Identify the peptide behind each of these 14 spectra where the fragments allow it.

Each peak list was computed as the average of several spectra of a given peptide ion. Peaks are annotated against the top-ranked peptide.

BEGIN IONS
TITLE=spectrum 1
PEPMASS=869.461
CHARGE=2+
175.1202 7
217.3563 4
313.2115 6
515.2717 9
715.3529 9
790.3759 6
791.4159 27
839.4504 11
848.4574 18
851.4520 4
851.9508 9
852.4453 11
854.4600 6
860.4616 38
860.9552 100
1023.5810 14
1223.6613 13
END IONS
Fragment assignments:
mz,ion
175.1202,y1 +R
1023.5810,y8
1223.6613,y10 +AE
791.4159,y13^2 +RSD
313.2115,b2 +RR
515.2717,b4 +SD
715.3529,b6 +AE
860.4616,parent-H2O^2
860.9552,parent-NH3^2
Sequences that fit:
1) RRSDAEPHYLPQLR (0.90)
Species: Escherichia coli

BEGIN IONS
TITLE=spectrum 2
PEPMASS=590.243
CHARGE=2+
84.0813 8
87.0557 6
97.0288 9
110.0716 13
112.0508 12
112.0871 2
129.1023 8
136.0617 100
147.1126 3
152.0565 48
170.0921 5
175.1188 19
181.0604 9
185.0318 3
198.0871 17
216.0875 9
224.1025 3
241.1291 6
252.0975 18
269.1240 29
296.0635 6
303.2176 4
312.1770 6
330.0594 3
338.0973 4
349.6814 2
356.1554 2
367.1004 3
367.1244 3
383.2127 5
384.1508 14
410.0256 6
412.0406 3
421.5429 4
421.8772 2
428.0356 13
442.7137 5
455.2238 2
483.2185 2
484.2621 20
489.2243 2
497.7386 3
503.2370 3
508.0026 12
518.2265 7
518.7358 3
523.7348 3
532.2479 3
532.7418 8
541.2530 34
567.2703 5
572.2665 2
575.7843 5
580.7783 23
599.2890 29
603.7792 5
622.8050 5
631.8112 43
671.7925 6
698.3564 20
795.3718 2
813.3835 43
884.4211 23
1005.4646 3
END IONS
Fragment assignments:
mz,ion
175.1188,y1 +R
312.1770,y2 +H
383.2127,y3 +A
484.2621,y4 +T
599.2890,y5 +D
698.3564,y6 +V
349.6814,y6^2
813.3835,y7 +D
884.4211,y8 +A
442.7137,y8^2
296.0635,b2 +S[+79.9663]Q
367.1004,b3 +A
795.3718,y7-H2O
497.7386,y9-H2O^2
198.0871,b2-H3PO4
269.1240,b3-H3PO4
384.1508,b4-H3PO4
483.2185,b5-H3PO4
541.2530,parent-H3PO4^2
110.0716,imm H
112.0871,imm R-NH3
Sequences that fit:
1) S[+79.9663]QADVDTAHR (0.99)
Species: Escherichia coli

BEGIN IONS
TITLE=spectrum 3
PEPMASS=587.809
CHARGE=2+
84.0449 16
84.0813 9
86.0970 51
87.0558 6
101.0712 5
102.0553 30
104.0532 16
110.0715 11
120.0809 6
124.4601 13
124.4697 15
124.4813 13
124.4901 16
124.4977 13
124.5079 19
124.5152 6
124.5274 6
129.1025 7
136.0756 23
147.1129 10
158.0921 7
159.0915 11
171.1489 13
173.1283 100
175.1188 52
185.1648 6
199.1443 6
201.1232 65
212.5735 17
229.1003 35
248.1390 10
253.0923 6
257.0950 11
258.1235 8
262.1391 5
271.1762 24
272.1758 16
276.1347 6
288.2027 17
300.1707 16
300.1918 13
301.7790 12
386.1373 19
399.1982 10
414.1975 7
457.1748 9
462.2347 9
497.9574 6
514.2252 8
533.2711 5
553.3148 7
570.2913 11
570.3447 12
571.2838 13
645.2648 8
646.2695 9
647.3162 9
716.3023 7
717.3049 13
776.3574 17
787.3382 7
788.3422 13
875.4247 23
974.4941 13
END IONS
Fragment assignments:
mz,ion
147.1129,y1 +K
462.2347,y3 +WE
533.2711,y4 +A
647.3162,y5 +N
776.3574,y6 +E
875.4247,y7 +V
974.4941,y8 +V
201.1232,b2 +SL
300.1918,b3 +V
129.1025,y1-H2O
173.1283,a2
414.1975,int. VENA
84.0449,imm E-H2O
84.0813,imm K-NH3
86.0970,imm L/I
87.0558,imm N
102.0553,imm E
159.0915,imm W
Sequences that fit:
1) SLVVENAWEK (0.99)
Species: Escherichia coli

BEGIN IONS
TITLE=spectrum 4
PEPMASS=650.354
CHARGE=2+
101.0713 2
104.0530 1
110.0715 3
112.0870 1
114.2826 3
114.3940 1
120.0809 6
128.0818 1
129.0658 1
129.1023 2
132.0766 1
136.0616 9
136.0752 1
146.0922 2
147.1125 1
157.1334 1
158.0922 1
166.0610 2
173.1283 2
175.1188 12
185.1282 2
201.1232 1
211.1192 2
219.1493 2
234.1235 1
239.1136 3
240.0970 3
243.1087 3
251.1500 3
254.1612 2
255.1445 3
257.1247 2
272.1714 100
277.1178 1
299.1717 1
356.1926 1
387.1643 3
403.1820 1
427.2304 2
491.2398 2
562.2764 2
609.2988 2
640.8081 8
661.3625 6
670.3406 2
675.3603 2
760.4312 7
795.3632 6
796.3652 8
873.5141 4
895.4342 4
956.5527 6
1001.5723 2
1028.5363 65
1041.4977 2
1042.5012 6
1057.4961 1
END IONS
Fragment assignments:
mz,ion
175.1188,y1 +R
272.1714,y2 +P
201.1232,b2 +SI
403.1820,b4 +SD
1028.5363,b10
158.0922,y1-NH3
254.1612,y2-H2O
255.1445,y2-NH3
173.1283,a2
101.0713,int. AG-CO
129.0658,int. AG
157.1334,int. IA-CO
185.1282,int. IA
112.0870,imm R-NH3
Sequences that fit:
1) SISDIIAGRDPR (0.90)
Species: Escherichia coli

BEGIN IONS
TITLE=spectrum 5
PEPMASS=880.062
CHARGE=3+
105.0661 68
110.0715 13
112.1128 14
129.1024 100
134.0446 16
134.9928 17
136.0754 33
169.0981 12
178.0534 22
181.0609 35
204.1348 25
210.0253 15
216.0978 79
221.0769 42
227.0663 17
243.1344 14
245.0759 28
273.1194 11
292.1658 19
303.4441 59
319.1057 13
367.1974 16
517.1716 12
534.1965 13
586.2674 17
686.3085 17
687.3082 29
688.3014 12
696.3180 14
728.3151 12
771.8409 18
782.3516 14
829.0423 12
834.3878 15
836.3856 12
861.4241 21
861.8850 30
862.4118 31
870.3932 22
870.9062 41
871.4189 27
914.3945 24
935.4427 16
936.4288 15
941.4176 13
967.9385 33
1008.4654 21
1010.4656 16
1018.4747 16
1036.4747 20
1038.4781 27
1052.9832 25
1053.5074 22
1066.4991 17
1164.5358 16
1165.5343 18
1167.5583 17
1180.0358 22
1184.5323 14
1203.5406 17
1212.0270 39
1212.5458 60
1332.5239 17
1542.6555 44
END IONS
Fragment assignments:
mz,ion
134.0446,y1 +D
221.0769,y2 +S
728.3151,y7
914.3945,y8 +W
1332.5239,y12
1542.6555,y14 +PL
771.8409,y14^2
967.9385,y17^2 +TYK
1052.9832,y19^2 +AV
1212.0270,y22^2 +GNM[+15.9949]
216.0978,b2 +SQ
273.1194,b3 +G
534.1965,b5 +NM[+15.9949]
1008.4654,y18-H2O^2
1180.0358,y22-CH4SO^2
1203.5406,y22-NH3^2
517.1716,b5-NH3
1165.5343,b21-NH3^2
319.1057,int. GNM[+15.9949]
110.0715,imm H
136.0754,imm Y
1212.5458,y22^2 13C
Sequences that fit:
1) SQGNM[+15.9949]AVTYKPLSDSEWHELGASD (0.90)

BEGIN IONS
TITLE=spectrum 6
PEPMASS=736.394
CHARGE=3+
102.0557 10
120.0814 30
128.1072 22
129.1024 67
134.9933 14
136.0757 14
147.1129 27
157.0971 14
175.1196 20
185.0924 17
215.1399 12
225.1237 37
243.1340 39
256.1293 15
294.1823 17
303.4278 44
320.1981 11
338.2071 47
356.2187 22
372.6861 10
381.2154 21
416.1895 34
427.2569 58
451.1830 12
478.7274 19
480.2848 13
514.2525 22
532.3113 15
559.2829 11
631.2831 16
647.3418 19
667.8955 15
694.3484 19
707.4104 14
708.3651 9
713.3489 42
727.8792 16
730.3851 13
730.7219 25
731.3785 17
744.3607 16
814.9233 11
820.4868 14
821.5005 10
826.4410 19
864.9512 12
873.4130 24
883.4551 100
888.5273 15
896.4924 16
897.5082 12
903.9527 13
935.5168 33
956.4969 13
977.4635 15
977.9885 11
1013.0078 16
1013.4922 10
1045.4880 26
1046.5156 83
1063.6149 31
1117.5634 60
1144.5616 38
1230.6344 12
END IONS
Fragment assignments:
mz,ion
147.1129,y1 +K
294.1823,y2 +F
381.2154,y3 +S
480.2848,y4 +V
707.4104,y7 +GAV
820.4868,y8 +L
935.5168,y9 +D
1063.6149,y10 +K
532.3113,y10^2
667.8955,y13^2 +TAV
896.4924,y17^2
416.1895,b4
631.2831,b6 +SQ
744.3607,b7 +L
372.6861,b7^2
873.4130,b8 +E
1045.4880,b10 +TA
1144.5616,b11 +V
694.3484,b13^2 +KD
814.9233,b16^2 +LGA
129.1024,y1-H2O
478.7274,b9-H2O^2
514.2525,b10-H2O^2
730.3851,parent-H2O^3
730.7219,parent-NH3^3
102.0557,imm E
120.0814,imm F
821.5005,y8 13C
Sequences that fit:
1) RGSN[+0.9840]SQLETAVKDLGAVVSFK (0.99)

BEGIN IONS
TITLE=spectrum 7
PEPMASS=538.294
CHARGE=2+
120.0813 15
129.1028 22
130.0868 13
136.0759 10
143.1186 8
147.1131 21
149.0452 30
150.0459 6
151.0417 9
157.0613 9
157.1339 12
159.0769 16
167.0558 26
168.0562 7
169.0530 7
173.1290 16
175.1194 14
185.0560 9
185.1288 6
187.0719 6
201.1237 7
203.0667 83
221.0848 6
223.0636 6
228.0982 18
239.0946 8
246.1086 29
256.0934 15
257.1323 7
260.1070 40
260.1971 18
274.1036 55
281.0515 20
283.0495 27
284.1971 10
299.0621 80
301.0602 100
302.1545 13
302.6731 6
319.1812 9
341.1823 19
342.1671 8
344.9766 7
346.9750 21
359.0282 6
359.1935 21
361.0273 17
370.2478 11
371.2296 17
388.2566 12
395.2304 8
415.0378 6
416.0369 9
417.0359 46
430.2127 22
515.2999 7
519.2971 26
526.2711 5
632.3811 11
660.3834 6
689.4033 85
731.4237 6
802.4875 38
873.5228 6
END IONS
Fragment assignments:
mz,ion
147.1131,y1 +K
260.1971,y2 +L
388.2566,y3 +Q
519.2971,y4 +M
632.3811,y5 +L
689.4033,y6 +G
802.4875,y7 +I
873.5228,y8 +A
203.0667,b2 +SN[+0.9840]
274.1036,b3 +A
129.1028,y1-H2O
130.0868,y1-NH3
370.2478,y3-H2O
371.2296,y3-NH3
185.0560,b2-H2O
256.0934,b3-H2O
246.1086,a3
284.1971,int. IGL
302.1545,int. GLM
430.2127,int. GLMQ
Sequences that fit:
1) SN[+0.9840]AIGLMQLK (0.99)
Species: Escherichia coli

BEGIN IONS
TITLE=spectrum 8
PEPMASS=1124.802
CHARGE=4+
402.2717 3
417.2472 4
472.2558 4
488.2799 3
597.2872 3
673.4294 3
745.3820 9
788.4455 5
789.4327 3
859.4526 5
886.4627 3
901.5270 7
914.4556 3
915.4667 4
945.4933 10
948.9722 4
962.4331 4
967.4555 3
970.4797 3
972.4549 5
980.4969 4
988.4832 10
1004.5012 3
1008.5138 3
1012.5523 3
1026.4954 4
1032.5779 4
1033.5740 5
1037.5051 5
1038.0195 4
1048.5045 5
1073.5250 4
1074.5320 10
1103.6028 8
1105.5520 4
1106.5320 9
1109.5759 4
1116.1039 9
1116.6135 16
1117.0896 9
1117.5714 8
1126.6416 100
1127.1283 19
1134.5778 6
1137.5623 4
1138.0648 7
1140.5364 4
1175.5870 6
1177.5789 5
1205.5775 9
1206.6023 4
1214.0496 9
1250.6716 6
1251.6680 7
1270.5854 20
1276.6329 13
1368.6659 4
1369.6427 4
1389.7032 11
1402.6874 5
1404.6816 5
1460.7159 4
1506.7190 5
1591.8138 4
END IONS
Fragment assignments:
mz,ion
402.2717,y4
673.4294,y7 +SAI
788.4455,y8 +D
901.5270,y9 +L
1032.5779,y10 +M
1103.6028,y11 +A
1250.6716,y12 +F
1026.4954,b10
597.2872,b17^3
988.4832,b19^2 +N[+0.9840]A
1038.0195,b20^2 +V
1073.5250,b21^2 +A
1138.0648,b22^2 +E
1008.5138,b10-H2O
886.4627,b17-H2O^2
1177.5789,b23-H2O^2
1033.5740,y10 13C
1251.6680,y12 13C
Sequences that fit:
1) SMVIGHTGDKIFDSITSN[+0.9840]AVAEPDGSASETNLFAMLDSAIAALK (0.60)
2) SMVIGHTGDKIFDSITSNAVAEPDGSASETN[+0.9840]LFAMLDSAIAALK (0.30)
Too few site-determining ions to place the modification firmly.
Species: Escherichia coli

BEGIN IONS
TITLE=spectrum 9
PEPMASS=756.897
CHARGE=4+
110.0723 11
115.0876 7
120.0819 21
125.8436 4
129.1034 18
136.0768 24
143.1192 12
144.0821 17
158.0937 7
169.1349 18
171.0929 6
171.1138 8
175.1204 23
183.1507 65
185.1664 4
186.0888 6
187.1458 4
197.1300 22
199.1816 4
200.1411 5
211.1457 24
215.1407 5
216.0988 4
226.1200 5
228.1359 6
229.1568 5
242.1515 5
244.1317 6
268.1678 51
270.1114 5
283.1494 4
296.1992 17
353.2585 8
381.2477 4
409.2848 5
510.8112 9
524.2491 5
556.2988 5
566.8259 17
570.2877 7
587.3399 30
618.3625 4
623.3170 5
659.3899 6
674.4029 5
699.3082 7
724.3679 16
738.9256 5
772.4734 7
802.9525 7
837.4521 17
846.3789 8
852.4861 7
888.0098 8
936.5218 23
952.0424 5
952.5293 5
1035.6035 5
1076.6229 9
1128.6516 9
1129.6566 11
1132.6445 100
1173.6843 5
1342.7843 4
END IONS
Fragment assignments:
mz,ion
175.1204,y1 +R
510.8112,y9^2
674.4029,y12^2 +LVD
738.9256,y13^2 +E
802.9525,y14^2 +Q
852.4861,y15^2 +V
888.0098,y16^2 +A
952.0424,y17^2 +Q
699.3082,b7
846.3789,b8 +F
158.0937,y1-NH3
283.1494,b3-H2O
110.0723,imm H
120.0819,imm F
136.0768,imm Y
952.5293,y17^2 13C
Sequences that fit:
1) RSGPGDEFYLQAVQELVDSALAHRIPR (0.90)
Species: Escherichia coli

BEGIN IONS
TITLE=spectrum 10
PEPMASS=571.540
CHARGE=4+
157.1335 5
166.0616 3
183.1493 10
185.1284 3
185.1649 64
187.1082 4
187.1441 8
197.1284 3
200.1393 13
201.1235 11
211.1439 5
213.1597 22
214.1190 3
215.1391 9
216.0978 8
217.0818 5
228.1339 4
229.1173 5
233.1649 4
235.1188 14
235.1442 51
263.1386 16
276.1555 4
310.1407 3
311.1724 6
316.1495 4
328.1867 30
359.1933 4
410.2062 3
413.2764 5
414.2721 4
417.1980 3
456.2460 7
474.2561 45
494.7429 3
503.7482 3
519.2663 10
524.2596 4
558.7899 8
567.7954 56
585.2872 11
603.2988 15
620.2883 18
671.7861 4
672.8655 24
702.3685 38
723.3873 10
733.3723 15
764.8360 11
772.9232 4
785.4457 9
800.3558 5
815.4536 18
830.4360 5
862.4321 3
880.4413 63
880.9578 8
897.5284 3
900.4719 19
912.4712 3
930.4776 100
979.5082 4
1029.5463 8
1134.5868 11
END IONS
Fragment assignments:
mz,ion
276.1555,y2 +EK
201.1235,b2 +SL
417.1980,b4 +SE
359.1933,y6-H2O^2
410.2062,y7-NH3^2
Sequences that fit:
1) SLSEAGLSLTNSLSSTEKMAEK (0.60)

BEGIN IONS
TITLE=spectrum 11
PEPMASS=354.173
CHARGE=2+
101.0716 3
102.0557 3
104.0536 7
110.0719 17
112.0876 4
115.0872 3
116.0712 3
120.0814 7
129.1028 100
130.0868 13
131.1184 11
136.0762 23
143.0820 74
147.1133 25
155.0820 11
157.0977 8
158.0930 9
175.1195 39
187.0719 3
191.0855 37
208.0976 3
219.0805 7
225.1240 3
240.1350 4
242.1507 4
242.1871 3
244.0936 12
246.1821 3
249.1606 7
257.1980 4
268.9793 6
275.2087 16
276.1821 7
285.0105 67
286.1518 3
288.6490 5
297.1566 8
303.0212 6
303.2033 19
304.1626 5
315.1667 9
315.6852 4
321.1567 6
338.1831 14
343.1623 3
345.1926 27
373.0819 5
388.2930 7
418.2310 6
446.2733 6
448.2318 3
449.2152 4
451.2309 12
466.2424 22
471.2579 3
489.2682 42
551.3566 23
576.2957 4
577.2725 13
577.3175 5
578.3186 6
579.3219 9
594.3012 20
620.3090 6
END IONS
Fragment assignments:
mz,ion
147.1133,y1 +K
246.1821,y2 +V
303.2033,y3 +G
418.2310,y4 +D
489.2682,y5 +A
620.3090,y6 +M
219.0805,b2 +SM
129.1028,y1-H2O
130.0868,y1-NH3
471.2579,y5-H2O
191.0855,a2
104.0536,imm M
Sequences that fit:
1) SMADGVK (0.99)
Species: Escherichia coli

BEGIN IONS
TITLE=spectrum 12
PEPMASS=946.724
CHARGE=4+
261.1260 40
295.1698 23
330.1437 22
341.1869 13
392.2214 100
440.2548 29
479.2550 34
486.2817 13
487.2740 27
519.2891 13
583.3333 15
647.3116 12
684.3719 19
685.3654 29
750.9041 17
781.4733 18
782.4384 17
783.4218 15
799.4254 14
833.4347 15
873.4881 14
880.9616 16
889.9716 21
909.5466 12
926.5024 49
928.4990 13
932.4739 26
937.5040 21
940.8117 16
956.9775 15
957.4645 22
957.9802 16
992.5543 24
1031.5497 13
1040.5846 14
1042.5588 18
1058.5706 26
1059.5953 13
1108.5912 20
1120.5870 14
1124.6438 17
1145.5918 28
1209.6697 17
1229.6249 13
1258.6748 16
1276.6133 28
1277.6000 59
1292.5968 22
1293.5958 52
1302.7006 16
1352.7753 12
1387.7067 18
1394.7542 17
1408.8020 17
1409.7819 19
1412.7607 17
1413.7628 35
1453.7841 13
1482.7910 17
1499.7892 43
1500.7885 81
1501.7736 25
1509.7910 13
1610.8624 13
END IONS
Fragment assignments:
mz,ion
519.2891,y5
932.4739,y9
1031.5497,y10 +V
1145.5918,y11 +N
1258.6748,y12 +L
1302.7006,y23^2
1409.7819,y25^2 +TI
1108.5912,y30^3
330.1437,b3 +SNQ
1277.6000,b12-H2O
Sequences that fit:
1) SNQMTGLFSTIDEKTSQEKLTWLNVNDALSIDGK (0.90)
Species: Escherichia coli

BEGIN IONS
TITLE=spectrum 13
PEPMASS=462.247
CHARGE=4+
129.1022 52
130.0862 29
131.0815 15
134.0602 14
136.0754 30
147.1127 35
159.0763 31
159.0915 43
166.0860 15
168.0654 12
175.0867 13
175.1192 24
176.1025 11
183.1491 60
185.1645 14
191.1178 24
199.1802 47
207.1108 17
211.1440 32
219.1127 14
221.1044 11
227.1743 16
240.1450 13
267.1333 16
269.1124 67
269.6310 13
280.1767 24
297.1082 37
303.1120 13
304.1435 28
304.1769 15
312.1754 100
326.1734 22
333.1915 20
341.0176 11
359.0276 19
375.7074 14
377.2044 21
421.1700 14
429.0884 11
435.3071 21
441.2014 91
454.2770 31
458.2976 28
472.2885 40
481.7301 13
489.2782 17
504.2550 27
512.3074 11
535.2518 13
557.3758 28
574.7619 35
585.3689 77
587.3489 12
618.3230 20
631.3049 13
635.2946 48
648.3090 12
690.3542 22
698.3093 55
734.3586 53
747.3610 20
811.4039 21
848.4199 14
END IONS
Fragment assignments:
mz,ion
147.1127,y1 +K
489.2782,y4 +GRE
618.3230,y5 +E
747.3610,y6 +E
481.7301,y8^2 +NT
574.7619,y10^2 +GE
631.3049,y11^2 +L
472.2885,b4
585.3689,b5 +L
129.1022,y1-H2O
130.0862,y1-NH3
240.1450,b2-H2O
454.2770,b4-H2O
557.3758,a5
Sequences that fit:
1) RTLTLLGENTEEGREK (0.99)
Species: Escherichia coli

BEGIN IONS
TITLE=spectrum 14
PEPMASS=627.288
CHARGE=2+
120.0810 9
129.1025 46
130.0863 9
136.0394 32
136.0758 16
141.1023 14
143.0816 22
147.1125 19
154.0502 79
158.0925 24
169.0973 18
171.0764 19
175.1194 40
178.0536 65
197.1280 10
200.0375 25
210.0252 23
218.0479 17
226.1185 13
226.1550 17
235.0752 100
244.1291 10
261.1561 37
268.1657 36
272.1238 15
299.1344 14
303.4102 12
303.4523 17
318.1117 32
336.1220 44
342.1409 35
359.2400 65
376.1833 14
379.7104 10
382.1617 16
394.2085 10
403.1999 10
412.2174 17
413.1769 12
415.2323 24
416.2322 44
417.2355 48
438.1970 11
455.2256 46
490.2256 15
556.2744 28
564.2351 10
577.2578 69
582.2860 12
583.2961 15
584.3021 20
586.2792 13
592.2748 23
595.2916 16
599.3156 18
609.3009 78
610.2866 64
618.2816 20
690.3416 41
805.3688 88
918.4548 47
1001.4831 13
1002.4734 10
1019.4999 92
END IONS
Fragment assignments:
mz,ion
147.1125,y1 +K
261.1561,y2 +N
376.1833,y3 +D
490.2256,y4 +N
577.2578,y5 +S
690.3416,y6 +I
805.3688,y7 +D
918.4548,y8 +L
1019.4999,y9 +T
235.0752,b2 +SM[+15.9949]
336.1220,b3 +T
564.2351,b5 +LD
129.1025,y1-H2O
130.0863,y1-NH3
244.1291,y2-NH3
1001.4831,y9-H2O
1002.4734,y9-NH3
171.0764,b2-CH4SO
272.1238,b3-CH4SO
318.1117,b3-H2O
595.2916,parent-CH4SO^2
618.2816,parent-H2O^2
Sequences that fit:
1) SM[+15.9949]TLDISNDNK (0.99)

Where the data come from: The specimen is from Escherichia coli. For these spectra the fragmentation method was HCD.